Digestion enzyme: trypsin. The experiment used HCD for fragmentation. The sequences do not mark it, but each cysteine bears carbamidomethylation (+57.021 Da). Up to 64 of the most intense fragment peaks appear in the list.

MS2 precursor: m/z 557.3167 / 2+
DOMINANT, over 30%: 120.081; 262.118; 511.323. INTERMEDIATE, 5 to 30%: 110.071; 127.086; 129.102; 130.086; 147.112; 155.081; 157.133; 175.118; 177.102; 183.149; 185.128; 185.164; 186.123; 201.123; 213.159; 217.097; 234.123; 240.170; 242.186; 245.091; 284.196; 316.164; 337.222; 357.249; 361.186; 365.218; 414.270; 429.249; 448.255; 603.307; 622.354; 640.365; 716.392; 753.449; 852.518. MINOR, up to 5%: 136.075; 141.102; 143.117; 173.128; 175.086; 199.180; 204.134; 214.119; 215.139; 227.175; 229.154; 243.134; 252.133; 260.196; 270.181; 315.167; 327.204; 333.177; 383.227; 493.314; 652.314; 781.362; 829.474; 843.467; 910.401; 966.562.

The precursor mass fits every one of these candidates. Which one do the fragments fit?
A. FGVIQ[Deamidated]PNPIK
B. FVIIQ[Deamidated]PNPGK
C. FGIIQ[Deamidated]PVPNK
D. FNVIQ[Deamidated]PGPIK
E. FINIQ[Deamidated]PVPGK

Select D (FNVIQ[Deamidated]PGPIK).

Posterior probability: 0.99
Fragment annotation: 120.081 imm(F); 127.086 int(PG-28); 129.102 y1-18; 130.086 y1-17; 147.112 y1; 155.081 int(PG); 185.164 int(VI-28); 186.123 int(NV-28); 213.159 int(VI); 214.119 int(NV); 215.139 int(IQ[Deamidated]-28); 234.123 a2; 242.186 y2-18; 243.134 int(IQ[Deamidated]); 245.091 b2-17; 252.133 int(PGP); 260.196 y2; 262.118 b2; 327.204 int(NVI); 357.249 y3; 361.186 b3; 365.218 int(PGPI); 414.270 y4; 511.323 y5; 603.307 b5; 640.365 y6; 753.449 y7; 852.518 y8; 966.562 y9